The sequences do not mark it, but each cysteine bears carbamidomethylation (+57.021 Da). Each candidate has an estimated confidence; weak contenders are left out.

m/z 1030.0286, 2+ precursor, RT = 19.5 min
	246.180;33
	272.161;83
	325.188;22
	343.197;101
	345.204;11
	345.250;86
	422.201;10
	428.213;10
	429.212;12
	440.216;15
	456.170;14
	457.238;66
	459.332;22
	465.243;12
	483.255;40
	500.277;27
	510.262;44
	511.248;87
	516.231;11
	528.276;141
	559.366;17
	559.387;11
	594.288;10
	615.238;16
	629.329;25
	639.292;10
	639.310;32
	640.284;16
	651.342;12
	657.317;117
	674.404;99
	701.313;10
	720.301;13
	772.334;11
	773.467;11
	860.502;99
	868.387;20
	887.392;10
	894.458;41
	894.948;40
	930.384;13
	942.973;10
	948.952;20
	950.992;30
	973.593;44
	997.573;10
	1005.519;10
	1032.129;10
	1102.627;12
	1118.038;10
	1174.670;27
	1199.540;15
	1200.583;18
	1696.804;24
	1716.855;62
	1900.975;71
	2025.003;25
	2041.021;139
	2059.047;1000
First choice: SALANAEN[Deamidated]NAELSVDTLVVK, more likely than not; else SALANAENN[Deamidated]AELSVDTLVVK, less likely
The peaks do not settle the modification site.
Peak identities (top candidate):
	246.180;33 y2
	272.161;83 b3
	325.188;22 b4-H2O
	343.197;101 b4
	345.204;11 ?
	345.250;86 y3
	422.201;10 ?
	428.213;10 NAEL internal
	429.212;12 ?
	440.216;15 b5-NH3
	456.170;14 ?
	457.238;66 b5
	459.332;22 ?
	465.243;12 ?
	483.255;40 ?
	500.277;27 a6
	510.262;44 b6-H2O
	511.248;87 b6-NH3
	516.231;11 ?
	528.276;141 b6
	559.366;17 ?
	559.387;11 y5
	594.288;10 ?
	615.238;16 ?
	629.329;25 ?
	639.292;10 ?
	639.310;32 b7-H2O
	640.284;16 b7-NH3
	651.342;12 ?
	657.317;117 b7
	674.404;99 y6
	701.313;10 ?
	720.301;13 ?
	772.334;11 b8
	773.467;11 y7
	860.502;99 y8
	868.387;20 b9-H2O
	887.392;10 ?
	894.458;41 y17^2
	894.948;40 ?
	930.384;13 ?
	942.973;10 ?
	948.952;20 ?
	950.992;30 y18^2
	973.593;44 y9
	997.573;10 ?
	1005.519;10 ?
	1032.129;10 ?
	1102.627;12 y10
	1118.038;10 ?
	1174.670;27 ?
	1199.540;15 b12
	1200.583;18 ?
	1696.804;24 b17-H2O
	1716.855;62 y16
	1900.975;71 y18
	2025.003;25 ?
	2041.021;139 ?
	2059.047;1000 prec

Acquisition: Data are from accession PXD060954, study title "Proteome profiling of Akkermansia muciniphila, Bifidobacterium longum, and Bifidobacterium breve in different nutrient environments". Material from Akkermansia muciniphila ATCC BAA-835 was analysed. The sample: strain: ATCC BAA-835; treatment: monoculture; medium: BHI base medium; material: cell pellet; time: 24 h. Proteins were proteolysed with trypsin. Recorded on timsTOF Pro.